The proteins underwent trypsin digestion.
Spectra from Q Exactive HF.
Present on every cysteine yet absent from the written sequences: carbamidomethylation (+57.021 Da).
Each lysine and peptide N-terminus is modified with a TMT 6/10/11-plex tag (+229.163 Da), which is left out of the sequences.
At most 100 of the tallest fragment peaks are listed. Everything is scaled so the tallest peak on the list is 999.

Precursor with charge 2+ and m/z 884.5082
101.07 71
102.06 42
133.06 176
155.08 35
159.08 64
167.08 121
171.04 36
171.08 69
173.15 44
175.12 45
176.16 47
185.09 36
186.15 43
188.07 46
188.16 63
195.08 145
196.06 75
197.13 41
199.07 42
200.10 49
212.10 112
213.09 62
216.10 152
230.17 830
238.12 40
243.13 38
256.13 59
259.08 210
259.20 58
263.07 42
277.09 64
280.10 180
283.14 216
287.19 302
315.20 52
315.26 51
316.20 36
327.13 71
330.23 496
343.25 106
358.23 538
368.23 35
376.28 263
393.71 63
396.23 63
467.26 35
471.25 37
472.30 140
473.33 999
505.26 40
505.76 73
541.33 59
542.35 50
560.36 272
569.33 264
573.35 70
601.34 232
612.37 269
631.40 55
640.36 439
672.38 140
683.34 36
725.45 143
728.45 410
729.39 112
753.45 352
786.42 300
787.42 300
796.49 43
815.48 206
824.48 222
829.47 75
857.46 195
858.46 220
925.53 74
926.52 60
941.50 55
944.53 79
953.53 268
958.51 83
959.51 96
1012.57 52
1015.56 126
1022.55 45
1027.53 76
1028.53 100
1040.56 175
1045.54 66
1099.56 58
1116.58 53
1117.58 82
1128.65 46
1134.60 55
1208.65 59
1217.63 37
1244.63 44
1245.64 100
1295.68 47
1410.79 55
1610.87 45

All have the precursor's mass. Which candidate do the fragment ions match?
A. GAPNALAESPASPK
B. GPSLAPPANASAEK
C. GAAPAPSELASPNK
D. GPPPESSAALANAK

A
The b and y ion matches total 20 for A, 2 for B, 4 for C and 2 for D.

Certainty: 0.99
Labelled peaks: y1 at 376.28, y2 at 473.33, y3 at 560.36, y4 at 631.40, y5 at 728.45, y6 at 815.48, y7 at 944.53, y8 at 1015.56, y9 at 1128.65, y12 at 1410.79, b1 at 287.19, b2 at 358.23, b4 at 569.33, b5 at 640.36, b6 at 753.45, b7 at 824.48, b8 at 953.53, b9 at 1040.56, b11 at 1208.65, b12 at 1295.68, y3-H2O at 542.35, y7-H2O at 926.52, b9-H2O at 1022.55, a1 at 259.20, a2 at 330.23, a4 at 541.33, a5 at 612.37, a6 at 725.45, a7 at 796.49, a8 at 925.53, a9 at 1012.57, AS internal at 159.08, SP-H2O internal at 167.08, SP internal at 185.09, PN internal at 212.10, SPA-H2O internal at 238.12, SPA internal at 256.13, APN internal at 283.14, PNAL internal at 396.23, PNALA internal at 467.26, imm(E) at 102.06, whole tag at 230.17